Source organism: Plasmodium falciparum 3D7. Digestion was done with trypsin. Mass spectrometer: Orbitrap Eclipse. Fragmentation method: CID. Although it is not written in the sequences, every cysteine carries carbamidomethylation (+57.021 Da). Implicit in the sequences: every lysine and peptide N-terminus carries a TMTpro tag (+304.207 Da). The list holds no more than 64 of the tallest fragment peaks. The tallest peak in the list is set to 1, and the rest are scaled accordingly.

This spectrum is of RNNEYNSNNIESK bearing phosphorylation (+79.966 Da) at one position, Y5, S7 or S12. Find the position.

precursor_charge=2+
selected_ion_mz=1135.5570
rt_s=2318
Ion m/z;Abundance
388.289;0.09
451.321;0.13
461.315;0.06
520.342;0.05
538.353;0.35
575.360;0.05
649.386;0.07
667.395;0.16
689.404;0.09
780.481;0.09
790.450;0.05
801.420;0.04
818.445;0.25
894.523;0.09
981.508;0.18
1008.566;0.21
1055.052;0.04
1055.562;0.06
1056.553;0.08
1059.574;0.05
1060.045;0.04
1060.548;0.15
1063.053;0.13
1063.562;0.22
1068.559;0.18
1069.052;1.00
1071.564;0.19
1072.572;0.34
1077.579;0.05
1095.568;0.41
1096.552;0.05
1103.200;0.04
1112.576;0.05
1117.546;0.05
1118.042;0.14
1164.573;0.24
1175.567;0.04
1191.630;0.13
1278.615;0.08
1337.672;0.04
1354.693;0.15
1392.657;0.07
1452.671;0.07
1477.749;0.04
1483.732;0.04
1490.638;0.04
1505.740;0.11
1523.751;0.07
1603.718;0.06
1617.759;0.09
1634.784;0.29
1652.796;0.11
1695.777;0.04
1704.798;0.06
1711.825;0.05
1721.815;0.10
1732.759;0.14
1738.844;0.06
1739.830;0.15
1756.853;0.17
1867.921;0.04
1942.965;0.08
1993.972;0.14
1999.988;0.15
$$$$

The site is S7, and the peptide is written RNNEYNS(ph)NNIESK. Ion evidence (b5 at 981.508 and y7 at 1175.567) fits S7, not Y5. y2 at 538.353, y3 at 667.395 and y6 at 1008.566 can be matched with the modification on S7, but not with it on S12.

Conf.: 0.99
Peak identities: 451.321 (y1), 461.315 (b1), 520.342 (y2-H2O), 538.353 (y2), 575.360 (b2), 649.386 (y3-H2O), 667.395 (y3), 689.404 (b3), 780.481 (y4), 790.450 (a4), 801.420 (b4-NH3), 818.445 (b4), 894.523 (y5), 981.508 (b5), 1008.566 (y6), 1077.579 (y7-H3PO4), 1164.573 (b7-H3PO4), 1175.567 (y7), 1191.630 (y8-H3PO4), 1278.615 (b8-H3PO4), 1354.693 (y9-H3PO4), 1392.657 (b9-H3PO4), 1452.671 (y9), 1483.732 (y10-H3PO4), 1490.638 (b9), 1505.740 (b10-H3PO4), 1603.718 (b10), 1634.784 (b11-H3PO4), 1711.825 (y12-H3PO4), 1721.815 (b12-H3PO4), 1732.759 (b11)